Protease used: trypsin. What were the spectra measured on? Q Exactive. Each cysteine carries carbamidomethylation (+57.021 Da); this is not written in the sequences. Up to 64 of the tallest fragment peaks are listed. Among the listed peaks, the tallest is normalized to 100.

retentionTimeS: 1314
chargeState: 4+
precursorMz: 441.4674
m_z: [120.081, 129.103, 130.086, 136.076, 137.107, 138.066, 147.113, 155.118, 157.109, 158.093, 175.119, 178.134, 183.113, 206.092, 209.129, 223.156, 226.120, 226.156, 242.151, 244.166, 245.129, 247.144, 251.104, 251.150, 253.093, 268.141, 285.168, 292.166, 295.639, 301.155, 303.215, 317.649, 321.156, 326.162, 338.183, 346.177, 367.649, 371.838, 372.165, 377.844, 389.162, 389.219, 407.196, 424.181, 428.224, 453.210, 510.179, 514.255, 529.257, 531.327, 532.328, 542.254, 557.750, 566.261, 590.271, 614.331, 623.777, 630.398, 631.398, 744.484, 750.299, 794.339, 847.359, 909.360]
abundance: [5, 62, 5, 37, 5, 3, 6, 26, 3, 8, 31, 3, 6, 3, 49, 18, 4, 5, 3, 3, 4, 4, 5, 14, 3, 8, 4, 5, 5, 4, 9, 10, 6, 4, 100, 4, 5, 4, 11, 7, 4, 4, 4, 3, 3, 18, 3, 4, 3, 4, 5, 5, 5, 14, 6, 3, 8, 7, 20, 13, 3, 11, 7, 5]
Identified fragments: 136.08 imm(Y) | 157.11 y1-H2O | 158.09 y1-NH3 | 175.12 y1 | 209.13 b2-NH3 | 226.16 b2 | 253.09 HD internal | 285.17 QR internal | 292.17 KY internal | 295.64 y4(2+) | 321.16 y2-NH3 | 338.18 y2 | 377.84 y8(3+) | 389.22 b3 | 407.20 YKD internal | 424.18 y6(2+) | 453.21 y3 | 510.18 PCHD internal | 542.25 QRPC internal | 557.75 y8-NH3(2+) | 566.26 y8(2+) | 590.27 y4 | 614.33 b5-H2O | 623.78 y9(2+) | 750.30 y5 | 847.36 y6
Top candidate: (+26.02)-AKYKDQRPCHDYR [0.85]; or another sequence or form [0.15]
Modified residues: an acetaldehyde adduct on the N-terminus
Calculated mass: 1761.8369 Da
Cleavages seen: 10 of 12
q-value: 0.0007
Measured neutral mass: 1761.840 Da